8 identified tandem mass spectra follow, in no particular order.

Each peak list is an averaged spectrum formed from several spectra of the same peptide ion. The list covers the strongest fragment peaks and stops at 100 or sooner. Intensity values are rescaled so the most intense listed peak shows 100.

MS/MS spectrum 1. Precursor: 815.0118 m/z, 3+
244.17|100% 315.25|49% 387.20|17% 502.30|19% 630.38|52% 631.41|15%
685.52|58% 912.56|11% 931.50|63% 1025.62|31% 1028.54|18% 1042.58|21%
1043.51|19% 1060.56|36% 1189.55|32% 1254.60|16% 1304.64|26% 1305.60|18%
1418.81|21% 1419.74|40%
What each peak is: y_2 +PK 244.17, y_3 +A 315.25, y_5 +WE 630.38, y_8 +DGE 931.50, y_9 +E 1060.56, y_10 +E 1189.55, y_11 +D 1304.64, y_12 +D 1419.74, b_11 1254.60, y_9-H2O 1042.58, y_5 M+1 631.41, y_11 M+1 1305.60
Rank 1: PEAAKPEDWDDEEDGEWEAPK
Estimated confidence: 0.90
Alternatives: none
Elemental formula: C106H147N25O42 | Share of listed intensity explained: 71% | Backbone bonds with an ion: 8 of 20

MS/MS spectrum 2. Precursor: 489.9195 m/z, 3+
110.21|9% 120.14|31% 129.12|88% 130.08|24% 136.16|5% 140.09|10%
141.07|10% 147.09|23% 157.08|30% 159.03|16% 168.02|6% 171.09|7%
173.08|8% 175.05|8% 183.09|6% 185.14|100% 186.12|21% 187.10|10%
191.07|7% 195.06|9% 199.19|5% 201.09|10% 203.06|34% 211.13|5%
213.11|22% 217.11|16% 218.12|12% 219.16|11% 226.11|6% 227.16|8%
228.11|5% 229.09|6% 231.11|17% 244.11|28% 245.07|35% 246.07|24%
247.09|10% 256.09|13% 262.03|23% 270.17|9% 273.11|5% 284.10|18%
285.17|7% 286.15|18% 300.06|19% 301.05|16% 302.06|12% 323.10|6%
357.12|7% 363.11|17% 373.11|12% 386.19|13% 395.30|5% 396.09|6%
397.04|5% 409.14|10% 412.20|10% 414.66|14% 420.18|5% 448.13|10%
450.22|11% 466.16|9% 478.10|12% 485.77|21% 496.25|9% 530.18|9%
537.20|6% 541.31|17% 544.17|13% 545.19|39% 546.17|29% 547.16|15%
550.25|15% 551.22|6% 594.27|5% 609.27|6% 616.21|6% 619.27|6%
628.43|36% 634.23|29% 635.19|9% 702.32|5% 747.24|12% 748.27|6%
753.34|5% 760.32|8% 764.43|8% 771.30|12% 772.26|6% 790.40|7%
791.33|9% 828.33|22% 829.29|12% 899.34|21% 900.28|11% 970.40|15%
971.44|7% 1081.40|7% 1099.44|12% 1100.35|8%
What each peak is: y_1 +K 147.09, y_2 +D 262.03, y_3 +T 363.11, y_4 +D 478.10, y_6 +GV 634.23, y_7 +H 771.30, y_7^2 386.19, y_8 +G 828.33, y_8^2 414.66, y_9 +A 899.34, y_9^2 450.22, y_10 +A 970.40, y_10^2 485.77, y_11 +E 1099.44, y_11^2 550.25, y_13^2 +GV 628.43, b_2 +LV 213.11, b_3 +G 270.17, b_11^2 496.25, y_1-H2O 129.12, y_2-H2O 244.11, y_2-NH3 245.07, y_6-H2O 616.21, y_7-H2O 753.34, y_11-H2O 1081.40, y_13-H2O^2 619.27, b_2-H2O 195.06, b_12-H2O^2 544.17, a_2 185.14, a_6 or y_11-H2O^2 541.31, y_6 M+1 635.19, y_7 M+1 772.26, y_8 M+1 829.29, y_9 M+1 900.28, y_10 M+1 971.44, y_11 M+1 1100.35
Rank 1: LVGVEAAGHGVDTDK
Estimated confidence: 0.99
Alternatives: none
Elemental formula: C62H102N18O23 | Share of listed intensity explained: 49% | Backbone bonds with an ion: 12 of 14

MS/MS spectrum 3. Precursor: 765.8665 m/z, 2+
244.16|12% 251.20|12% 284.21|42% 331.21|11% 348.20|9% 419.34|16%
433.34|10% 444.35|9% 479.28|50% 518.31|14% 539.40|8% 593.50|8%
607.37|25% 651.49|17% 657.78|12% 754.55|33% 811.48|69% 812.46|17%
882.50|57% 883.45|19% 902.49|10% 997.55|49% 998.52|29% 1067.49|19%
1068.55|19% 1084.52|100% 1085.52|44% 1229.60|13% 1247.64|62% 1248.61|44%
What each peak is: y_4 479.28, y_5 +Q 607.37, y_6 +F 754.55, y_7 +G 811.48, y_8 +A 882.50, y_9 +D 997.55, y_10 +S 1084.52, y_11 +Y 1247.64, b_3 +LGI 284.21, y_10-NH3 1067.49, y_11-H2O 1229.60, a_4 419.34, y_7 M+1 812.46, y_8 M+1 883.45, y_9 M+1 998.52, y_10 M+1 1085.52, y_11 M+1 1248.61
Rank 1: LGIYSDAGFQTC(cam)AK
Estimated confidence: 0.99
Alternatives: none
Elemental formula: C67H103N17O22S | Share of listed intensity explained: 82% | Backbone bonds with an ion: 8 of 13

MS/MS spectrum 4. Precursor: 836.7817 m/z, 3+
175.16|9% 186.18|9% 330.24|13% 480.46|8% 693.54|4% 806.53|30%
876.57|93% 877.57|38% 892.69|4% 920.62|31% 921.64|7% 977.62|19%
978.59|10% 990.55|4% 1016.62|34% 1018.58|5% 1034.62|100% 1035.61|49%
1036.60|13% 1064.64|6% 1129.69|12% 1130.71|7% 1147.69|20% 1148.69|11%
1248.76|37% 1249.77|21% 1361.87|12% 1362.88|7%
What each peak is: y_1 +R 175.16, y_8 876.57, y_9 +T 977.62, y_10 +G 1034.62, y_11 +L 1147.69, b_7 806.53, b_11 1248.76, b_12 +L 1361.87, y_9-H2O^2 480.46, y_11-H2O 1129.69, a_2 186.18, y_10-H2O or b_19^2 1016.62, y_8 M+1 877.57, y_9 M+1 978.59, y_10 M+1 1035.61, y_11 M+1 1148.69, b_11 M+1 1249.77, b_12 M+1 1362.88
Rank 1: NVVHQLDIITDLLGTPSSETLSR
Estimated confidence: 0.90
Alternatives: none
Elemental formula: C108H182N30O38 | Share of listed intensity explained: 85% | Backbone bonds with an ion: 7 of 22

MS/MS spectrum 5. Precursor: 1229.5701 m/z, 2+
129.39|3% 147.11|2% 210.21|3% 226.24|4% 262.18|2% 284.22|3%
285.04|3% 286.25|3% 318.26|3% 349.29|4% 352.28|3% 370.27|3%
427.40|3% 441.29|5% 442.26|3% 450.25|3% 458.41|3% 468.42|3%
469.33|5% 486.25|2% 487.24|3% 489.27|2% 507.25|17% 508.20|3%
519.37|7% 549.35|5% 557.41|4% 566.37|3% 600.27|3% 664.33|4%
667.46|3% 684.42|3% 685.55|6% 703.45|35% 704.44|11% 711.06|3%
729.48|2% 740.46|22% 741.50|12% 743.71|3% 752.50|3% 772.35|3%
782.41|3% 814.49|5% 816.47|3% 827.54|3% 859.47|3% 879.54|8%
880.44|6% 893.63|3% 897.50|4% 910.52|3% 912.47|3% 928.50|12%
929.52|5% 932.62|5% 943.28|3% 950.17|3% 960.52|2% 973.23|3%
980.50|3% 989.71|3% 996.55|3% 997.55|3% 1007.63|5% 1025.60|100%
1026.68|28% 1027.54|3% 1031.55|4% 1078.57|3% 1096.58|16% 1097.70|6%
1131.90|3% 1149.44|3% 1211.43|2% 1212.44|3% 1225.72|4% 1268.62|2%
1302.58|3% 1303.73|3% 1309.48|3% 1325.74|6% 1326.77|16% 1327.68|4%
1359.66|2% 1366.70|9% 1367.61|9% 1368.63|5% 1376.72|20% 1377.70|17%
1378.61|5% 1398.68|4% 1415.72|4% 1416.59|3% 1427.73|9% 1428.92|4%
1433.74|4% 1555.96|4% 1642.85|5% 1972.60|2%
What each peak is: y_1 +K 147.11, y_2 +D 262.18, y_3 +S 349.29, y_4 +T 450.25, y_5 +G 507.25, y_7 +PV 703.45, y_9 +PQ 928.50, y_10 +P 1025.60, y_11 +A 1096.58, y_12 +E 1225.72, y_13 +T 1326.77, y_14 +T 1427.73, y_17 +SGA 1642.85, y_18^2 +D 879.54, b_6 486.25, b_7 +N 600.27, b_9 +TD 816.47, b_11 +SG 960.52, b_12 +A 1031.55, b_16 1433.74, y_5-H2O 489.27, y_8-NH3 814.49, y_9-H2O 910.52, y_10-H2O 1007.63, y_11-H2O 1078.57, b_3-NH3 226.24, b_5-NH3 370.27, b_6-NH3 469.33, b_8-NH3 684.42, b_16-H2O 1415.72, y_5 M+1 508.20, y_7 M+1 704.44, y_9 M+1 929.52, y_10 M+1 1026.68, y_11 M+1 1097.70, y_13 M+1 1327.68, y_14 M+1 1428.92
Rank 1: NAGSGVNTDSGATTEAPPQPVGTSDK
Estimated confidence: 0.99
Alternatives: none
Elemental formula: C99H160N30O43 | Share of listed intensity explained: 56% | Backbone bonds with an ion: 17 of 25

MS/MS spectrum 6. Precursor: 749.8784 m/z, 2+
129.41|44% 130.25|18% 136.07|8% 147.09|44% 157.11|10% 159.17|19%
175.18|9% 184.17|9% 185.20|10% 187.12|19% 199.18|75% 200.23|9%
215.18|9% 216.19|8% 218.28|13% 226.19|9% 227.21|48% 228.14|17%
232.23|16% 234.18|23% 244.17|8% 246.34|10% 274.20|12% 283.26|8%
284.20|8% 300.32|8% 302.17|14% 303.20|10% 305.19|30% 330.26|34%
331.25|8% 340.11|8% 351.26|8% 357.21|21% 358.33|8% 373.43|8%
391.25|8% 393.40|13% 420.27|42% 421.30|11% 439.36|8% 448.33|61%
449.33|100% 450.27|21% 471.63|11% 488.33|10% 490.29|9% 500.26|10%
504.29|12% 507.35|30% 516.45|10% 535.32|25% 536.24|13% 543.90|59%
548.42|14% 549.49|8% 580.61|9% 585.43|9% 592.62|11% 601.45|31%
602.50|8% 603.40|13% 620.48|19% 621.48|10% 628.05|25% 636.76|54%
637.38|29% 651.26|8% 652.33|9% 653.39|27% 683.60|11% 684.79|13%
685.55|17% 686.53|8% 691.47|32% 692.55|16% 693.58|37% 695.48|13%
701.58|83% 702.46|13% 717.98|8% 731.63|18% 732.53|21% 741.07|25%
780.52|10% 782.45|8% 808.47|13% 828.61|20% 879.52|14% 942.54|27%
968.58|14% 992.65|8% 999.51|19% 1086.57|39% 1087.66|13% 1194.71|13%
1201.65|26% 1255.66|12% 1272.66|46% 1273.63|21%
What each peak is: y_1 +K 147.09, y_2 +A 218.28, y_3 +S 305.19, y_4 +D 420.27, y_5 +S 507.35, y_6 +L 620.48, y_7 +A 691.47, y_8 +H 828.61, y_9 +N 942.54, y_10 +G 999.51, y_11 +S 1086.57, y_11^2 543.90, y_12 +D 1201.65, y_12^2 601.45, y_13 +A 1272.66, y_13^2 636.76, y_14^2 +L 693.58, b_2 +LL 227.21, b_8 808.47, b_9 +A 879.52, b_10 +L 992.65, b_12 +SD 1194.71, y_5-NH3 490.29, y_6-NH3 603.40, y_13-NH3 1255.66, b_7-H2O 653.39, a_2 199.18, b_5 or y_10^2 500.26, prec-H2O^2 741.07, y_4 M+1 421.30, y_6 M+1 621.48, y_7 M+1 692.55, y_11 M+1 1087.66, y_13 M+1 1273.63
Rank 1: LLADSGNHALSDSAK
Estimated confidence: 0.99
Alternatives: none
Elemental formula: C62H103N19O24 | Share of listed intensity explained: 46% | Backbone bonds with an ion: 14 of 14

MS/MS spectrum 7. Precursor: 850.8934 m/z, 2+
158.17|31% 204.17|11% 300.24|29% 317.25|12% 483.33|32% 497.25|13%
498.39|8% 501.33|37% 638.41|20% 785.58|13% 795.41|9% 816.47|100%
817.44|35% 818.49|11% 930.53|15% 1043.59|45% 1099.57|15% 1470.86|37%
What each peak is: y_4 501.33, y_7 +AED 816.47, y_9 +NL 1043.59, y_13 1470.86, y_14^2 +V 785.58, y_4-H2O 483.33, a_3 300.24, y_7 M+1 817.44
Rank 1: MVPDSQNLAEDEPQK
Estimated confidence: 0.90
Alternatives: none
Elemental formula: C70H113N19O28S | Share of listed intensity explained: 69% | Backbone bonds with an ion: 5 of 14

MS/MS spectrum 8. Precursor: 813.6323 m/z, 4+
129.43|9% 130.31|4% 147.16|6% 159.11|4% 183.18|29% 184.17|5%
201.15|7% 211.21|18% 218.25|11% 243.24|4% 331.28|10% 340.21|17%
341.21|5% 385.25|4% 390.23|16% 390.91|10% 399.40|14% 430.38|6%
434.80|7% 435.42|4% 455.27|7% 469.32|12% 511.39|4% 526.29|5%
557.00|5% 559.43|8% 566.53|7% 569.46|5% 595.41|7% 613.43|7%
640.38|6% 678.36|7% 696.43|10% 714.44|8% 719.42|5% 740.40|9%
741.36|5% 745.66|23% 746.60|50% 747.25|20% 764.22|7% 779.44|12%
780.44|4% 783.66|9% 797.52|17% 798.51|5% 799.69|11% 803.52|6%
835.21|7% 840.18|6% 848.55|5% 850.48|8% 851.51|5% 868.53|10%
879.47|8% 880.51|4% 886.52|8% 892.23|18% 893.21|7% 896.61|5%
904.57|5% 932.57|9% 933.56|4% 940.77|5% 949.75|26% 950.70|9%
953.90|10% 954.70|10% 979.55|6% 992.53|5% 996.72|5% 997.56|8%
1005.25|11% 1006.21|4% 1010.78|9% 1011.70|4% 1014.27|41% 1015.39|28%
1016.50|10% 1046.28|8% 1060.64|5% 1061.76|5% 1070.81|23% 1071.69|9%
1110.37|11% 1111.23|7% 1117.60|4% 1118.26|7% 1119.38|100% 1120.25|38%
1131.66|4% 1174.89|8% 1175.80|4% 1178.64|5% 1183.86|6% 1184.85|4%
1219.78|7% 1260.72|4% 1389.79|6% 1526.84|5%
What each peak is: y_1 +K 147.16, y_2 +A 218.25, y_3 +I 331.28, y_4 +V 430.38, y_5 +E 559.43, y_7 +ED 803.52, y_8 +E 932.57, y_9 +K 1060.64, y_10 +A 1131.66, y_11 +E 1260.72, y_12 +E 1389.79, y_13 +H 1526.84, y_14^2 +A 799.69, y_16^2 +NA 892.23, y_17^2 +D 949.75, y_18^2 +E 1014.27, y_19^2 +L 1070.81, y_20^2 +P 1119.38, y_20^3 746.60, b_2 +PL 211.21, b_3 +E 340.21, b_4 +E 469.32, b_5 +G 526.29, b_7 +ST 714.44, b_9 +TA 886.52, b_19^2 996.72, y_2-NH3 201.15, b_7-H2O 696.43, b_9-H2O 868.53, b_10-H2O 997.56, a_2 183.18, y_8 M+1 933.56
Rank 1: PLEEGSTTAEPLEDNAAHEEAKEEDEVIAK
Estimated confidence: 0.99
Alternatives: none
Elemental formula: C136H215N35O57 | Share of listed intensity explained: 47% | Backbone bonds with an ion: 24 of 29

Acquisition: Sample organism: Zea mays. Fragmented using HCD. Low-resolution MS/MS; allow 0.5 m/z on fragment masses.